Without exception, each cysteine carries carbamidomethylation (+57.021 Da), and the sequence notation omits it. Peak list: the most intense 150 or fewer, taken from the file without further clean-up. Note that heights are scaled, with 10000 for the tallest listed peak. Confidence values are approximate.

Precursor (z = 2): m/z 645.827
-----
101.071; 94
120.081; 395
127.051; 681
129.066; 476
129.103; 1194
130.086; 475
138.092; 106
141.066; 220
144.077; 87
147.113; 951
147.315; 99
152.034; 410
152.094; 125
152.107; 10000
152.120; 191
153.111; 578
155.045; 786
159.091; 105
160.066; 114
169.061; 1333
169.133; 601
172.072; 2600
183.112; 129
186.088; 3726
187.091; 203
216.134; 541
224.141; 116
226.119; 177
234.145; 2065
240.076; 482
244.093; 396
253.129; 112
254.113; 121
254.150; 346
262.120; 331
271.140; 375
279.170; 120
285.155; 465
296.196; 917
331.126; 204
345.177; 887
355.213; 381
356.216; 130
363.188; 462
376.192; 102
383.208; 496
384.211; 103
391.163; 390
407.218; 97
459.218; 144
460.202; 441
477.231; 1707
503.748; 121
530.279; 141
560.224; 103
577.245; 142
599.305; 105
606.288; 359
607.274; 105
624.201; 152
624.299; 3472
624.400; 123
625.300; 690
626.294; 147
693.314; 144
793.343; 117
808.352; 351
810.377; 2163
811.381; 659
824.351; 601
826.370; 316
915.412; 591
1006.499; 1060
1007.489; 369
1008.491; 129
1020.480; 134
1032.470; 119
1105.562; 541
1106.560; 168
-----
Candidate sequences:
* GQVK[+68.0262]WFNESK 99%
Mods: crotonylation on K4
Molecular formula: C60H87N15O17
Calculated monoisotopic mass: 1289.6404 Da
Intensity explained: 55%
From protein: Cold shock-like protein CspC (cspC, P0A9Y8)
Position in protein: 6-15
Assignments:
m/z 147.113: y1
m/z 234.145: y2
m/z 363.188: y3
m/z 477.231: y4
m/z 624.299: y5
m/z 810.377: y6
m/z 1006.499: y7
m/z 503.748: y7 2+
m/z 1105.562: y8
m/z 186.088: b2
m/z 285.155: b3
m/z 129.103: y1-H2O
m/z 130.086: y1-NH3
m/z 216.134: y2-H2O
m/z 345.177: y3-H2O
m/z 459.218: y4-H2O
m/z 460.202: y4-NH3
m/z 606.288: y5-H2O
m/z 607.274: y5-NH3
m/z 169.061: b2-NH3
m/z 244.093: int NE
m/z 262.120: int FN
m/z 296.196: int VK[+68.0262]
m/z 331.126: int NES
m/z 355.213: int K[+68.0262]W-CO
m/z 383.208: int K[+68.0262]W
m/z 391.163: int FNE
m/z 530.279: int K[+68.0262]WF
m/z 577.245: int WFNE
m/z 101.071: imm(Q)
m/z 120.081: imm(F)
m/z 159.091: imm(W)
m/z 187.091: b2 iso1
m/z 356.216: int K[+68.0262]W-CO iso1
m/z 384.211: int K[+68.0262]W iso1
m/z 625.300: y5 iso1
m/z 811.381: y6 iso1
m/z 1106.560: y8 iso1

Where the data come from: Organism(s): Escherichia coli. Conditions of this sample: material: whole-cell protein; genotype: wild type; extract: crotonyl-lysine peptide enrichment. Proteins were cut into peptides with trypsin. Instrument: Q Exactive, HCD.